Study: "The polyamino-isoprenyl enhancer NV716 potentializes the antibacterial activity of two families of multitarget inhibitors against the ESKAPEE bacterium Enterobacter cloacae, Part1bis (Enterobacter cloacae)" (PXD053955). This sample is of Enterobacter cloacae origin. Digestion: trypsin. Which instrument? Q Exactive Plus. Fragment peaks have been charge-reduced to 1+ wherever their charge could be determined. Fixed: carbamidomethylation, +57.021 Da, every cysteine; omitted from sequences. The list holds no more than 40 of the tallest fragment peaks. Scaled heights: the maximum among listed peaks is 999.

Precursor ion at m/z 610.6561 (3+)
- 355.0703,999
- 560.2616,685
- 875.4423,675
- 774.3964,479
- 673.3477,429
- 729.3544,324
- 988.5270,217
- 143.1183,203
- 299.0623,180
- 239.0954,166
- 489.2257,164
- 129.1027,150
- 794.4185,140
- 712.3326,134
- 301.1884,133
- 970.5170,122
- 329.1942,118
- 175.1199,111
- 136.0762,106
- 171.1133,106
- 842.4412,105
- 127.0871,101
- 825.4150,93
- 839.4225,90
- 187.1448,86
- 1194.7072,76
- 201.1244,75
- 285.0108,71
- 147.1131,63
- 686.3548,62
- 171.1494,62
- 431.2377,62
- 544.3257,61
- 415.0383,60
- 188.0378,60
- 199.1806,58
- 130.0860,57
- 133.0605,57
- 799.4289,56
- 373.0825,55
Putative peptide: AVK(carb)SENGLLTTIACGPR [0.85]; something else [0.15]
Molecular formula: C76H132N24O26S; Monoisotopic mass: 1828.9465 Da; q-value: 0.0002; From protein: Glycerol kinase (glpK, A0ABD0BJI0); Residues: 280-296; Species: Enterobacter cloacae; Precursor neutral mass: 1828.946 Da
Assigned peaks: y1 = 175.1199, y3 = 329.1942, y4 = 489.2257, y5 = 560.2616, y6 = 673.3477, y7 = 774.3964, y8 = 875.4423, y9 = 988.5270, b2 = 171.1133, b7 = 729.3544, b8 = 842.4412, y9-H2O = 970.5170, b7-NH3 = 712.3326, b8-NH3 = 825.4150, a2 = 143.1183